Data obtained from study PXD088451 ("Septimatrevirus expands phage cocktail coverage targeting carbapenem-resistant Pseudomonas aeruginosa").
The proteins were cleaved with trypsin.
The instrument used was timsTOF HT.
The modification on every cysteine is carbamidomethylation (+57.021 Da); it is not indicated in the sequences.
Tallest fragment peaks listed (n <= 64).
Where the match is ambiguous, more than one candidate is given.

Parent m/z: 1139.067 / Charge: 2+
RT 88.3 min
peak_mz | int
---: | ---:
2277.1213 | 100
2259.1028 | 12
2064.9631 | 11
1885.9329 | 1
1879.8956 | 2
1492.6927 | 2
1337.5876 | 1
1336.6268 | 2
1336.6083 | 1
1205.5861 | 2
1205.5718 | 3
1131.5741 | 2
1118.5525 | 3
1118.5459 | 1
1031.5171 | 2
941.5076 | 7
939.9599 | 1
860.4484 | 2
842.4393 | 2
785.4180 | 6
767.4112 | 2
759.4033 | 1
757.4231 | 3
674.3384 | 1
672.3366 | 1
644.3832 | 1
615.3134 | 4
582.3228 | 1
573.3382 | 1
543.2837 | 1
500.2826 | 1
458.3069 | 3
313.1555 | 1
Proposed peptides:
- VLWTDGLGVMSSGNTDADGLLR (99%)
PTMs: none; Cleavages seen: 16 of 21; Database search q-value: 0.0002; Order taken from the database: V1-L2, G13-N14, G19-R22
Interpreted peaks: y4 at 458.3069 | y5 +D at 573.3382 | y6 +A at 644.3832 | y7 +D at 759.4033 | y8 +T at 860.4484 | y10 +GN at 1031.5171 | y11 +S at 1118.5459 | y12 +S at 1205.5718 | y13 +M at 1336.6083 | y15 +GV at 1492.6927 | y19++ at 939.9599 | y20 +W at 2064.9631 | b4 at 500.2826 | b5 +D at 615.3134 | b6 +G at 672.3366 | b7 +L at 785.4180 | b8 +G at 842.4393 | b9 +V at 941.5076 | b7-H2O at 767.4112 | a7 at 757.4231 | p at 2277.1213